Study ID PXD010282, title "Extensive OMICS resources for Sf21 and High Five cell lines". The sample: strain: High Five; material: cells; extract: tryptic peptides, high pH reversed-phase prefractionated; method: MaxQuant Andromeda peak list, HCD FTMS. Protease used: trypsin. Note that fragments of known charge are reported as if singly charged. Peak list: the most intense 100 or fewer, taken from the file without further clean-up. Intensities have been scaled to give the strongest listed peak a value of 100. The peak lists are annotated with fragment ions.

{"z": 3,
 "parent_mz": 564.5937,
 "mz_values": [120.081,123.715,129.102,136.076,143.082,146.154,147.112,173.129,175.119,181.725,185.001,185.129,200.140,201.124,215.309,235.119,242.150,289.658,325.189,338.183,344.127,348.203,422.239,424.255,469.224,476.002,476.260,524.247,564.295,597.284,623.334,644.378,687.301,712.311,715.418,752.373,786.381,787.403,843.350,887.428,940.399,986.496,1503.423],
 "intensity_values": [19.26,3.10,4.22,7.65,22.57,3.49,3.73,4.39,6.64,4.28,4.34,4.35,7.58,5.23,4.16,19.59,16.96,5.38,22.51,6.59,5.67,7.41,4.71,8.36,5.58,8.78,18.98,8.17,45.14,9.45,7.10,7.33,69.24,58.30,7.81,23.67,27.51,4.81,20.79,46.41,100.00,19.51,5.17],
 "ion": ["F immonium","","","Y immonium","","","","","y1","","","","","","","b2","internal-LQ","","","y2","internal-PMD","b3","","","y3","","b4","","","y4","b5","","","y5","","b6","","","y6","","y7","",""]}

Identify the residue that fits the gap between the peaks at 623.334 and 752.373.
Observed difference: 129.039. Matching residue: glutamate (E). Residue mass: 129.043.

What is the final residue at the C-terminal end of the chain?
Arginine, written R.

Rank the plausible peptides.
PHLQFEPMDQMYR
How sure: 0.99

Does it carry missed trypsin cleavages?
No, none.